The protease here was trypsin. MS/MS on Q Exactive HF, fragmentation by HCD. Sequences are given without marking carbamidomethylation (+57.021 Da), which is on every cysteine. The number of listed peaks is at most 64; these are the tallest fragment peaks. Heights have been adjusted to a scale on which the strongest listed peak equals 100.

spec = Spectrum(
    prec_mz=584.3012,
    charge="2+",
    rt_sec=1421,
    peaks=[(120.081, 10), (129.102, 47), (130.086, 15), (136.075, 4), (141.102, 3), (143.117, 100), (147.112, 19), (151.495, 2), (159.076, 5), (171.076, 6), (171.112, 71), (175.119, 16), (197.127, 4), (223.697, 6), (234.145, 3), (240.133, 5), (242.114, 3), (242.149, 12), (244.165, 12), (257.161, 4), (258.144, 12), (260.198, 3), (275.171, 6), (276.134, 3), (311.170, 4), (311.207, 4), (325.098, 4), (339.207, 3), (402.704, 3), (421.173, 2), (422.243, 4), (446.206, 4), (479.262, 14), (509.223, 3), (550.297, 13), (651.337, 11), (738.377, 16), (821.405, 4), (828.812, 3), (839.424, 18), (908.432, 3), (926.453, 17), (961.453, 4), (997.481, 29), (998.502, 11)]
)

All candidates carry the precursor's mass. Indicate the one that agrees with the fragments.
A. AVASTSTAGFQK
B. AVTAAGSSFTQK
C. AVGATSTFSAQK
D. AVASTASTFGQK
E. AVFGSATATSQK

AVASTSTAGFQK, listed as A.

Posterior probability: 99%
Explained peaks: 120.081 -> F immonium | 129.102 -> y_1-H2O | 130.086 -> y_1-NH3 | 143.117 -> a_2 | 147.112 -> y_1 | 159.076 -> AS internal | 171.112 -> b_2 | 242.149 -> b_3 | 257.161 -> y_2-H2O | 258.144 -> y_2-NH3 | 275.171 -> y_2 | 276.134 -> FQ internal | 311.170 -> b_4-H2O | 422.243 -> y_3 | 479.262 -> y_4 | 550.297 -> y_5 | 651.337 -> y_6 | 738.377 -> y_7 | 821.405 -> y_8-H2O | 839.424 -> y_8 | 926.453 -> y_9 | 997.481 -> y_10